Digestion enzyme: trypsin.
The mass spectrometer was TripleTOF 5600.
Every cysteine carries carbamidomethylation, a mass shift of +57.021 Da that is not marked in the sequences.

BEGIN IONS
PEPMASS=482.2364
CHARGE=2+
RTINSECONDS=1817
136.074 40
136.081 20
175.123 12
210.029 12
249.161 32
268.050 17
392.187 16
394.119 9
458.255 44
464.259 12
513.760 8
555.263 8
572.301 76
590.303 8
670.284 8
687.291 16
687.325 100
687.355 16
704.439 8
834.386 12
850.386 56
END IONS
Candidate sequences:
- LYDNPWR, firm
Modified residues: none
Chemical formula: C45H62N12O12
Matched intensity: 74%
Backbone bonds with an ion: 5 of 6
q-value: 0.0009
From protein: Leucine-rich repeat-containing protein 15 (Lrrc15, Q80X72)
Protein positions: 420-426
Species: Mus musculus
Residues whose order the peaks leave open: P5-W6
Peaks accounted for: 687.325 (y5); 572.301 (y4); 850.386 (y6); 458.255 (y3); 136.074 (imm(Y)); 249.161 (a2); 392.187 (b3); 175.123 (y1); 555.263 (y4-NH3); 670.284 (y5-NH3)